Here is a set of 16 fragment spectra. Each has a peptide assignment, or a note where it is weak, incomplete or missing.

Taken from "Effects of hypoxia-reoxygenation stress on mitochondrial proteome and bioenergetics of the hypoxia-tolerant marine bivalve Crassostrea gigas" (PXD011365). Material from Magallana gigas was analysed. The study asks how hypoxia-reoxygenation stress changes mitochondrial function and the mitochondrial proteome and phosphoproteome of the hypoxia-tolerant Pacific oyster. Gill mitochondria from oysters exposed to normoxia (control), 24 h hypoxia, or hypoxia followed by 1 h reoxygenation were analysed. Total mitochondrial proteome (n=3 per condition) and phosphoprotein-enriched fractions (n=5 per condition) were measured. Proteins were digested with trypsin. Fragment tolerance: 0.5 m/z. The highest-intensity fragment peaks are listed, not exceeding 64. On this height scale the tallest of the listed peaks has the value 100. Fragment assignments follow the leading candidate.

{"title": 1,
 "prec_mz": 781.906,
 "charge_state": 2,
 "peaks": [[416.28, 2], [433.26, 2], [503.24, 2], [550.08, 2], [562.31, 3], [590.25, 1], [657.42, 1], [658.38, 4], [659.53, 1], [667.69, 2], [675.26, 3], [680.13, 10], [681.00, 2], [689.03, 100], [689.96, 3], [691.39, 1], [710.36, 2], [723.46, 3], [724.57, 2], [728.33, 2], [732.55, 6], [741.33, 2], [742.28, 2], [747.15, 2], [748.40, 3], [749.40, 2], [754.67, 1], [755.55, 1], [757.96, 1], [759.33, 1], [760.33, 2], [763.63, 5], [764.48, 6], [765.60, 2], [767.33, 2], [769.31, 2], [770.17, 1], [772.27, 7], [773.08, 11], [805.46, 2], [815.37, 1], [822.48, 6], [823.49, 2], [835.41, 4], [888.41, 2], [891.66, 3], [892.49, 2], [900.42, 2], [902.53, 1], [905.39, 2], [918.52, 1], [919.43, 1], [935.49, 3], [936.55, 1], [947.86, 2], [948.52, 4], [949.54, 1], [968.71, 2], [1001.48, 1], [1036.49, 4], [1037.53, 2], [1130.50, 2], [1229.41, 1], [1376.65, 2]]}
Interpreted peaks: y4 at 433.26; y5 at 562.31; y6 at 675.26; y7 at 822.48; y8 at 935.49; y9 at 1036.49; y12²⁺ at 689.03; y13²⁺ at 732.55; b7 at 741.33; y4-NH3 at 416.28; y6-NH3 at 658.38; y12-H2O²⁺ at 680.13; precursor-H2O²⁺ at 773.08; y6-NH3 13C at 659.53; y7 13C at 823.49; y8 13C at 936.55; y9 13C at 1037.53
Sequence: VSPNETLFLEATNK (confidence 99%)

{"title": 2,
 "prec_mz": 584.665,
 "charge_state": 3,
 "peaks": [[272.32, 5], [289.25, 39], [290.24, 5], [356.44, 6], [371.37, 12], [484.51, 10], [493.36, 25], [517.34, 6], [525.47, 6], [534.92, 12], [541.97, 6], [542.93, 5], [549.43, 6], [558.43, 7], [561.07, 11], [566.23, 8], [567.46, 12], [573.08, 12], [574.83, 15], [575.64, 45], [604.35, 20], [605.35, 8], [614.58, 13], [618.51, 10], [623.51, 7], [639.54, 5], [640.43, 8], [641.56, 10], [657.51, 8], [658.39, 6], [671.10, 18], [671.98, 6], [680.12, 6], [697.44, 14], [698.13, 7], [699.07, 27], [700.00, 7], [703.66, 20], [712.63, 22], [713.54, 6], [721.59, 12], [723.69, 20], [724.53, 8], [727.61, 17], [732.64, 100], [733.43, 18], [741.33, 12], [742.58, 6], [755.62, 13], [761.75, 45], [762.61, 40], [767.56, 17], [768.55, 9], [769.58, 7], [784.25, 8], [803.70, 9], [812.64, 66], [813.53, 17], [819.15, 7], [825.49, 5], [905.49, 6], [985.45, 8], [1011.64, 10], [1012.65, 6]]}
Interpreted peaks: y2 at 289.25; y4 at 517.34; y5 at 604.35; y6 at 741.33; y6²⁺ at 371.37; y8 at 985.45; y8²⁺ at 493.36; y10²⁺ at 614.58; y11²⁺ at 671.10; y12²⁺ at 727.61; y13²⁺ at 784.25; y14²⁺ at 812.64; b5 at 525.47; b7 at 767.56; b9 at 1011.64; b10²⁺ at 574.83; b11²⁺ at 618.51; b13²⁺ at 732.64; b13-H2O²⁺ at 723.69; y5 13C at 605.35; b7 13C at 768.55; b9 13C at 1012.65
Sequence: KGILILEPFHSLDNR (confidence 99%)

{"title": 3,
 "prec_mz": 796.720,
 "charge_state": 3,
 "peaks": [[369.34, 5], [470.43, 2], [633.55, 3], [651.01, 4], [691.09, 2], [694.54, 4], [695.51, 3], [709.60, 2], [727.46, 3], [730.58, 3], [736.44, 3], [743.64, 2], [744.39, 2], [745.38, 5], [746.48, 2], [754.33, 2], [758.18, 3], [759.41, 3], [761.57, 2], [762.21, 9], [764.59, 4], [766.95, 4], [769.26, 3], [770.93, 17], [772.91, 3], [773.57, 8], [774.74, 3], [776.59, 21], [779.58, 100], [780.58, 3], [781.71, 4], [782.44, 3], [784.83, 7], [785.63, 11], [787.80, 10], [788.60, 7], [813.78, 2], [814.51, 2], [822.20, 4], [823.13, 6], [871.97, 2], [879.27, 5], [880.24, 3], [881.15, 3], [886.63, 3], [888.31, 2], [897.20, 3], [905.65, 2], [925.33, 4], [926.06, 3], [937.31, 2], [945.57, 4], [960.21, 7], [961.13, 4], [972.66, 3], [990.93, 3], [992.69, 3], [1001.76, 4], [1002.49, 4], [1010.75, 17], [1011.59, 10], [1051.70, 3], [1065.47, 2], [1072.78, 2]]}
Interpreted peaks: y6 at 745.38; y13²⁺ at 787.80; b8 at 814.51; b18²⁺ at 1010.75; y6 13C at 746.48
Sequence: MLAALEGKEDNQDEVFQTPPR (confidence 90%)

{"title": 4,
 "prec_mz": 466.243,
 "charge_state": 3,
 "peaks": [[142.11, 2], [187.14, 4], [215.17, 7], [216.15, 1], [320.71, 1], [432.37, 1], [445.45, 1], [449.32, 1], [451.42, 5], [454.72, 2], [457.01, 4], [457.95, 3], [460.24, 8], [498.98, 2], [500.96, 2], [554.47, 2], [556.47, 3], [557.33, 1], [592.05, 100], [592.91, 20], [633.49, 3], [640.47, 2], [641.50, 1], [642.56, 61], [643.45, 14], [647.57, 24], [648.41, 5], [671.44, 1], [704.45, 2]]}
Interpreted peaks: y9²⁺ at 556.47; y10²⁺ at 592.05; y11²⁺ at 642.56; b2 at 215.17; y11-H2O²⁺ at 633.49; a2 at 187.14; precursor-H2O³⁺ at 460.24
Sequence: ITADNLEAMYKK (confidence 90%)

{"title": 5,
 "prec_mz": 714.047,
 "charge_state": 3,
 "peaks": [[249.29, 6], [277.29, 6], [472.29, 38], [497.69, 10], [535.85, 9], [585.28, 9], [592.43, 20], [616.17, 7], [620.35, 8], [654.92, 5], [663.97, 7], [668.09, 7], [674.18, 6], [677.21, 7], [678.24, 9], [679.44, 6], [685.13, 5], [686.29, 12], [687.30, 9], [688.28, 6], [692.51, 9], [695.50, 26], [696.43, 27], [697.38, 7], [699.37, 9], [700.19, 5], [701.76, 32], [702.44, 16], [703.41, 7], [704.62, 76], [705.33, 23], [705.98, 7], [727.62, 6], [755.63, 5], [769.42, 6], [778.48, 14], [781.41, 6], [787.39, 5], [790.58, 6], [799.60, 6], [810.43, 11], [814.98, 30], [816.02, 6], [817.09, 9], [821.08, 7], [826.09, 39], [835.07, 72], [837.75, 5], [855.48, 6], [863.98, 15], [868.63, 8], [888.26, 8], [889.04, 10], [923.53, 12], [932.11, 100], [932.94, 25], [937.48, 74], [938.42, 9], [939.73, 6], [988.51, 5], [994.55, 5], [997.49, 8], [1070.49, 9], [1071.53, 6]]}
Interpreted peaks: y4 at 472.29; y5 at 585.28; y6 at 686.29; y9 at 988.51; b9 at 994.55; b9²⁺ at 497.69; b13²⁺ at 663.97; b15²⁺ at 778.48; b16²⁺ at 835.07; b19²⁺ at 997.49; b16-H2O²⁺ at 826.09
Sequence: VRPGIDNLETGSSQTLPLDK (confidence 90%)

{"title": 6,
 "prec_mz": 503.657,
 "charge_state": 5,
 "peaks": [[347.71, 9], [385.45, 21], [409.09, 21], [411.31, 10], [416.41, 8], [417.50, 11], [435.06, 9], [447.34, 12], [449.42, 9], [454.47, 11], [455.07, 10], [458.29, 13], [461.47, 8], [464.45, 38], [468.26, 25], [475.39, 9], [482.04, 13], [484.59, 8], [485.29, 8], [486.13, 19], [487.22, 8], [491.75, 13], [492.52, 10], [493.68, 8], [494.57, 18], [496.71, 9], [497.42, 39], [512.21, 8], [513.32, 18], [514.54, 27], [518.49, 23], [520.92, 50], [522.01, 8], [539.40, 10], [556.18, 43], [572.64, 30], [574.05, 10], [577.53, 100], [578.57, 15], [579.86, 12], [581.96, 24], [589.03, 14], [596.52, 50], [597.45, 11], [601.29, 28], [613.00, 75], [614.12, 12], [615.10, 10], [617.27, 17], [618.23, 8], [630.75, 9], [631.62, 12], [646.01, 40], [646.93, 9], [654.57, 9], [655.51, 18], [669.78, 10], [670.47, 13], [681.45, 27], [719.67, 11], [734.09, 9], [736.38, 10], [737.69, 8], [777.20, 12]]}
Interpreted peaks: y3 at 411.31; y4 at 468.26; y8²⁺ at 464.45; y9²⁺ at 520.92; y10²⁺ at 577.53; y11²⁺ at 613.00; y13²⁺ at 719.67; y14²⁺ at 777.20; y15³⁺ at 556.18; b10²⁺ at 596.52; b11²⁺ at 646.01; b12²⁺ at 681.45
Sequence: IDDRDYAIDNVALITDKDGVHR (confidence 99%)

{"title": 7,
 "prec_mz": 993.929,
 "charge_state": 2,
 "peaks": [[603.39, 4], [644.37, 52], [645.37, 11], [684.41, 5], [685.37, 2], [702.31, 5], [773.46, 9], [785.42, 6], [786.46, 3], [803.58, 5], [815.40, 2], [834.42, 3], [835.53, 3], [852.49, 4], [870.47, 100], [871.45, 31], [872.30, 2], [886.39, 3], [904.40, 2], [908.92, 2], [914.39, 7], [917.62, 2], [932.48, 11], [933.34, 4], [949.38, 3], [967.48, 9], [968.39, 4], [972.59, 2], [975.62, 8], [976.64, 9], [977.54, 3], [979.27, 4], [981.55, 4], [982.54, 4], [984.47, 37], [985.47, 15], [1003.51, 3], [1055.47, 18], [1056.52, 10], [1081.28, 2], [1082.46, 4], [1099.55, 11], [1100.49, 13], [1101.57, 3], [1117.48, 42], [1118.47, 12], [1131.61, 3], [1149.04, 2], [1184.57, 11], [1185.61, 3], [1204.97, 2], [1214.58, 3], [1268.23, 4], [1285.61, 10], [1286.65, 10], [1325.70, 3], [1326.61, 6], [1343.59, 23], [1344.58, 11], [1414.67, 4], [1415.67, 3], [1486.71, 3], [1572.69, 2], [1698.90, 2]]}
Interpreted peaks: y5 at 644.37; y6 at 773.46; y7 at 870.47; y8 at 984.47; y9 at 1055.47; y10 at 1184.57; y11 at 1285.61; y12 at 1414.67; y14 at 1572.69; y16²⁺ at 908.92; b7 at 702.31; b9 at 932.48; b10 at 1003.51; b11 at 1117.48; b12 at 1214.58; b13 at 1343.59; y7-H2O at 852.49; y8-NH3 at 967.48; b7-H2O at 684.41; b8-H2O at 785.42; b9-H2O at 914.39; b11-H2O at 1099.55; b11-NH3 at 1100.49; b13-H2O at 1325.70; b13-NH3 at 1326.61; a9 at 904.40; y5 13C at 645.37; b7-H2O 13C at 685.37; b8-H2O 13C at 786.46; y7 13C at 871.45; b9 13C at 933.34; y8-NH3 13C at 968.39; y9 13C at 1056.52; b11-NH3 13C at 1101.57; b11 13C at 1118.47; y10 13C at 1185.61; y11 13C at 1286.65; b13 13C at 1344.58; y12 13C at 1415.67
Sequence: VAEDSAETEANPEPQEDR (confidence 99%)

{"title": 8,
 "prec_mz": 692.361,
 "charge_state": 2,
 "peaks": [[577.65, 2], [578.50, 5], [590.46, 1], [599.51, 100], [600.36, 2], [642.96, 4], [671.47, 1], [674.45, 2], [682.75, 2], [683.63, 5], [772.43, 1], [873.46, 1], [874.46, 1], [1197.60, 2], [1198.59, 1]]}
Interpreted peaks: y11²⁺ at 599.51; y12²⁺ at 642.96; precursor-H2O²⁺ at 683.63
Sequence: VSPGGLTYVAEYK (confidence 90%)

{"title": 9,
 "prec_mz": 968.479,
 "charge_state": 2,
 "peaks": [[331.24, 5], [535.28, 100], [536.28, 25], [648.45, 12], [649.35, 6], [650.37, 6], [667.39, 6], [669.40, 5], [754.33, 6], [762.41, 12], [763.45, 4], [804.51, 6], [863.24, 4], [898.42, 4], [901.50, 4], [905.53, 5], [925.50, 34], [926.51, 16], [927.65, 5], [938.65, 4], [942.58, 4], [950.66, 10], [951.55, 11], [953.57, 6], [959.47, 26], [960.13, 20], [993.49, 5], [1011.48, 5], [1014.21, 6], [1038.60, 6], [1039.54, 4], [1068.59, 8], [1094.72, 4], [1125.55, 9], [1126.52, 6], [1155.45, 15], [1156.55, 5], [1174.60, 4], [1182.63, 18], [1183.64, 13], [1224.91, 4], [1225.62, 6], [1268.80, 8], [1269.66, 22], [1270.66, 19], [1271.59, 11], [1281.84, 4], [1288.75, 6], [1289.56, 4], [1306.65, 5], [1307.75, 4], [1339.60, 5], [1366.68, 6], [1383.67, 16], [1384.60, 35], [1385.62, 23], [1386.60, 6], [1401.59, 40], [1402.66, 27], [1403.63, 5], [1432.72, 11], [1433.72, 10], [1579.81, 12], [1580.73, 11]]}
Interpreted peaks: y4 at 535.28; y5 at 648.45; y6 at 762.41; y7 at 925.50; y8 at 1038.60; y9 at 1125.55; y10 at 1182.63; y11 at 1269.66; y12 at 1432.72; y13 at 1579.81; b5 at 667.39; b6 at 754.33; b8 at 898.42; b9 at 1011.48; b10 at 1174.60; b12 at 1401.59; b9-H2O at 993.49; b12-H2O at 1383.67; b12-NH3 at 1384.60; precursor-H2O²⁺ at 959.47; y4 13C at 536.28; y6 13C at 763.45; y7 13C at 926.51; y8 13C at 1039.54; y9 13C at 1126.52; y10 13C at 1183.64; y11 13C at 1270.66; b12-NH3 13C at 1385.62; b12 13C at 1402.66; y12 13C at 1433.72; y13 13C at 1580.73
Sequence: QDIFYSGSIYNIPQYK (confidence 99%)

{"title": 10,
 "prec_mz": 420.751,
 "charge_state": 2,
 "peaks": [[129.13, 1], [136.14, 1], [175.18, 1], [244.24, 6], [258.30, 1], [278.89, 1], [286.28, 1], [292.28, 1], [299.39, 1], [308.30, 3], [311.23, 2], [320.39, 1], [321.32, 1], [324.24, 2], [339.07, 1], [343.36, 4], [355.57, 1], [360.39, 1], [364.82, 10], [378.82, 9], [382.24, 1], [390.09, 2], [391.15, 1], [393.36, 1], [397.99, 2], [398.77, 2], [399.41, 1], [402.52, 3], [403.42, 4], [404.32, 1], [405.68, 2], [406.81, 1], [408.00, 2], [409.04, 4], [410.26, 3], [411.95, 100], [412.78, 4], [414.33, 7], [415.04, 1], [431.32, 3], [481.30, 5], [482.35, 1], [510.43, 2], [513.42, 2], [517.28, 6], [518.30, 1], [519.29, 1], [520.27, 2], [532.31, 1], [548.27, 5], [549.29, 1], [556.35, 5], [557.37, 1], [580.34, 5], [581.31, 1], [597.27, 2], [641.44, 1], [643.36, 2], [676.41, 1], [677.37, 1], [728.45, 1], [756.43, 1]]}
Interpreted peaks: y2 at 244.24; y3 at 343.36; y4 at 414.33; b6 at 597.27; b5-NH3 at 481.30; b6-NH3 at 580.34; precursor-H2O²⁺ at 411.95; b5-NH3 13C at 482.35; b6-NH3 13C at 581.31
Sequence: QAQVAVPK (confidence 99%)

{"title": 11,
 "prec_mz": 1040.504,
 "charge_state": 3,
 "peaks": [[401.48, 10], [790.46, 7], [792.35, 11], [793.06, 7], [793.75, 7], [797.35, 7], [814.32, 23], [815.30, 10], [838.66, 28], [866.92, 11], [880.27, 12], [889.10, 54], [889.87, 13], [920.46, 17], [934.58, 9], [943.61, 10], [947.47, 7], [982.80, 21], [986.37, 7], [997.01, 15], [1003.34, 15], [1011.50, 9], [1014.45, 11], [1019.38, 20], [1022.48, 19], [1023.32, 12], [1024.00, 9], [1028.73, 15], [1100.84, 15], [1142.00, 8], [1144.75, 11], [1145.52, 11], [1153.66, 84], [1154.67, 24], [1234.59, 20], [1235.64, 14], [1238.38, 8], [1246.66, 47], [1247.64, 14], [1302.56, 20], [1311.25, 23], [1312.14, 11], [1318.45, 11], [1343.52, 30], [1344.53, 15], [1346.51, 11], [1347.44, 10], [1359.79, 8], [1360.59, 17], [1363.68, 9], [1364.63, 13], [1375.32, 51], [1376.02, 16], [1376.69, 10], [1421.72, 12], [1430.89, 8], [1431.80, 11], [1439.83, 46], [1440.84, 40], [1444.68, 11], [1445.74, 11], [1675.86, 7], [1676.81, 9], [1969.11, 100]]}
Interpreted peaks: y6 at 792.35; y7 at 920.46; y8 at 1019.38; y10 at 1234.59; y11 at 1363.68; y14 at 1675.86; y14²⁺ at 838.66; y15²⁺ at 889.10; y20²⁺ at 1153.66; y22²⁺ at 1246.66; y23²⁺ at 1311.25; y25²⁺ at 1375.32; y26²⁺ at 1439.83; b8 at 814.32; b13 at 1343.52; b14 at 1444.68; b18²⁺ at 943.61; b21²⁺ at 1100.84; b25²⁺ at 1360.59; b27³⁺ at 982.80; b8-NH3 at 797.35; b18-H2O²⁺ at 934.58; y24²⁺ or y11-NH3 at 1346.51; b8 13C at 815.30; y10 13C at 1235.64; b13 13C at 1344.53; b14 13C at 1445.74; y14 13C at 1676.81
Sequence: LKEGAEGEPTSEDTPSKESQVQFEDLLR (confidence 99%)

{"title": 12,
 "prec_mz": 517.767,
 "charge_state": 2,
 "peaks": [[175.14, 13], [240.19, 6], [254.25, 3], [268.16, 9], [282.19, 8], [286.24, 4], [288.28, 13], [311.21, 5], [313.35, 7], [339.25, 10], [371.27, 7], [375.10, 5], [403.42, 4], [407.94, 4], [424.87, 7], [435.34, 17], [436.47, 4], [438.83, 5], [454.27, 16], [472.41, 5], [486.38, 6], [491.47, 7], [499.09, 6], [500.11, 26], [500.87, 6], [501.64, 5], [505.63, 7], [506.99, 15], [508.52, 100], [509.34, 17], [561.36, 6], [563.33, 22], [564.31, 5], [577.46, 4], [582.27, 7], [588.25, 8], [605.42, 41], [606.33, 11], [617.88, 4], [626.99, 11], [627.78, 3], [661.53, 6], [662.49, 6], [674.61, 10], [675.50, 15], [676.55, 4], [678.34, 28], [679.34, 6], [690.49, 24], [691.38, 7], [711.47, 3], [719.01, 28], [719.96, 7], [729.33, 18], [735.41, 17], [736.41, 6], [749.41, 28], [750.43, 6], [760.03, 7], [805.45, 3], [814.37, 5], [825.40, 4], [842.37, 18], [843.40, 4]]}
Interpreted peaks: y1 at 175.14; y2 at 288.28; y3 at 435.34; y4 at 563.33; y4²⁺ at 282.19; y5 at 678.34; y6 at 749.41; b3 at 286.24; b3-H2O at 268.16; b4-H2O at 339.25; b5-H2O at 454.27; b6-H2O at 582.27; b7-H2O at 729.33; b8-H2O at 842.37; precursor-H2O²⁺ at 508.52; y3 13C at 436.47; y4 13C at 564.31; y5 13C at 679.34; y6 13C at 750.43
Sequence: EGVADQFIR (confidence 99%)

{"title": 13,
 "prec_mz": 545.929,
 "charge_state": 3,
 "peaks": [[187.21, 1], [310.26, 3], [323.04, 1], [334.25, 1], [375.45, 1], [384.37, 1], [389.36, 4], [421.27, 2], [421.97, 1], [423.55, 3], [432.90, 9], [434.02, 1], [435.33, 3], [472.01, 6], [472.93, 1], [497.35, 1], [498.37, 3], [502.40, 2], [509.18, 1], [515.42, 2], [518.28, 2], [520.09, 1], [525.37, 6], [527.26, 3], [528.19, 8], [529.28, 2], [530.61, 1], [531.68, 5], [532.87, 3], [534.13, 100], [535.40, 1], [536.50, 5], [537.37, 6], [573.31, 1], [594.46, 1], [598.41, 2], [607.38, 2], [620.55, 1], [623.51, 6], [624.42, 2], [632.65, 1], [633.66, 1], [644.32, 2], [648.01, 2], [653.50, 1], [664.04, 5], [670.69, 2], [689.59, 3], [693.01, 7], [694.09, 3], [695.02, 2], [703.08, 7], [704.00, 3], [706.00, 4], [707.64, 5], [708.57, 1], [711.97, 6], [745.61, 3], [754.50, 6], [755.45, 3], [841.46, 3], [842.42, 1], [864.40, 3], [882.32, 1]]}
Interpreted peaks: y2 at 310.26; y4 at 536.50; y5 at 623.51; y6 at 754.50; y7 at 841.46; y8²⁺ at 472.01; b12²⁺ at 664.04; b8-H2O at 864.40; b8-H2O²⁺ at 432.90; y5 13C at 624.42; y6 13C at 755.45; y7 13C at 842.42
Sequence: FWDASSTSMSLLYK (confidence 90%)

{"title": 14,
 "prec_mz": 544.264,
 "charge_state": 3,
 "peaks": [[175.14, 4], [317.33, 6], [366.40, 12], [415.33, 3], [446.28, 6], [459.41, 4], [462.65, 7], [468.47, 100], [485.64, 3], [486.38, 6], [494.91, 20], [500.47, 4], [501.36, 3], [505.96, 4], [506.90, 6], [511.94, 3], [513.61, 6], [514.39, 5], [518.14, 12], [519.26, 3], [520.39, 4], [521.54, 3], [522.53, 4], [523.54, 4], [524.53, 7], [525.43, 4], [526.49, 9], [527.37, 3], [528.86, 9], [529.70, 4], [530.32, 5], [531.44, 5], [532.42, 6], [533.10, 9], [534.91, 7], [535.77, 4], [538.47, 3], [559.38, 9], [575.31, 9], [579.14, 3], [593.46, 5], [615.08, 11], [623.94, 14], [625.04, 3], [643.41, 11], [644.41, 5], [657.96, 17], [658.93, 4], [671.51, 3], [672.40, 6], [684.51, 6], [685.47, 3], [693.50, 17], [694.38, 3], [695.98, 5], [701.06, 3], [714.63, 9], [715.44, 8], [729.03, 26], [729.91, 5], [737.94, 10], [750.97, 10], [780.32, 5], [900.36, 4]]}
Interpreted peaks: y1 at 175.14; y3 at 317.33; y4 at 446.28; y5 at 575.31; y6²⁺ at 366.40; y8²⁺ at 494.91; y9²⁺ at 559.38; y10²⁺ at 623.94; y11³⁺ at 468.47; b5 at 643.41; b7 at 900.36; b8²⁺ at 528.86; b9²⁺ at 593.46; b10²⁺ at 657.96; b11²⁺ at 693.50; b12²⁺ at 729.03; y10-H2O²⁺ at 615.08; b5 13C at 644.41
Sequence: LDREEQEREEAAR (confidence 99%)

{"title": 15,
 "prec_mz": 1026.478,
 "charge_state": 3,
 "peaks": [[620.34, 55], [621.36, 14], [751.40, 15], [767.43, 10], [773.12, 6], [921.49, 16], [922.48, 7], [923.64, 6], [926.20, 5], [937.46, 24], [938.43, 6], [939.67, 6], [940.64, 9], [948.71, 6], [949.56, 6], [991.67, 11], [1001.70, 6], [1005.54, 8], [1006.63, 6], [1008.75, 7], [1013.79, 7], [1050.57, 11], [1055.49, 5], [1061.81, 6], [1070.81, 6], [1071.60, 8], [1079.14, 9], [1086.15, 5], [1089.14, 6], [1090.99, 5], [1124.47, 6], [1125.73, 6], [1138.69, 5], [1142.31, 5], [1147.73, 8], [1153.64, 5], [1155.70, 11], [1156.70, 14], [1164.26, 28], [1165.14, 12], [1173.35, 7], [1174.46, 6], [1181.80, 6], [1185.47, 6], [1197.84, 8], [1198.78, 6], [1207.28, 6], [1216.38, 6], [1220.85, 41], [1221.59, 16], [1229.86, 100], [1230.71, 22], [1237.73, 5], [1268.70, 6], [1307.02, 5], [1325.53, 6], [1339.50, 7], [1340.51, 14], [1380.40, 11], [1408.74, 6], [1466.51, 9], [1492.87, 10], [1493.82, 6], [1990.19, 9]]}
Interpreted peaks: y6 at 620.34; y7 at 751.40; y9 at 921.49; y12 at 1268.70; b19²⁺ at 1079.14; b21²⁺ at 1164.26; b22²⁺ at 1229.86; b25²⁺ at 1380.40; b26²⁺ at 1408.74; b27²⁺ at 1466.51; b12-NH3 at 1340.51; b22-H2O²⁺ at 1220.85; y6 13C at 621.36; y9 13C at 922.48
Sequence: GVFHGIENFINEASYMSM[Oxidation]IGLMPGFGDK (confidence 45%); alternatively GVFHGIENFINEASYMSMIGLM[Oxidation]PGFGDK (confidence 45%); alternatively other (confidence 10%)

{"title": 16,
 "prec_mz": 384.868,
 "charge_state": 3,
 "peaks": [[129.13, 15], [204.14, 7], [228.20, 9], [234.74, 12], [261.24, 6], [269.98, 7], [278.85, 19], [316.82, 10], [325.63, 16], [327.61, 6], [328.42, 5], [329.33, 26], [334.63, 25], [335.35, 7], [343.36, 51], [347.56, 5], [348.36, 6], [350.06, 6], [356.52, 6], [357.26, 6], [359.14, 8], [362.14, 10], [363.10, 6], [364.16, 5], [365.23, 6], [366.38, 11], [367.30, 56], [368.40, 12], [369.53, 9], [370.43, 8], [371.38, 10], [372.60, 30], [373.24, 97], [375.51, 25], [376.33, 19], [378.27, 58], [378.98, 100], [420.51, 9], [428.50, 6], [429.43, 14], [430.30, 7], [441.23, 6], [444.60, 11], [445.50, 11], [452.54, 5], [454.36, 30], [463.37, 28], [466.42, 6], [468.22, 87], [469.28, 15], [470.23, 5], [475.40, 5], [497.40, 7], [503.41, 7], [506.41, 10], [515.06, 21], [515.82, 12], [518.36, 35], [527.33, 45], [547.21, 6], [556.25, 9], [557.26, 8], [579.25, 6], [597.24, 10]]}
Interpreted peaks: y2 at 204.14; y3 at 367.30; y4 at 468.22; y4²⁺ at 234.74; y5 at 597.24; y8²⁺ at 463.37; y9²⁺ at 527.33; b2 at 228.20; b4 at 441.23; b5 at 556.25; b5²⁺ at 278.85; b6²⁺ at 343.36; b8²⁺ at 475.40; y1-H2O at 129.13; precursor-H2O³⁺ at 378.98; y3 13C at 368.40; y4 13C at 469.28
Sequence: VKVNDETYGK (confidence 99%)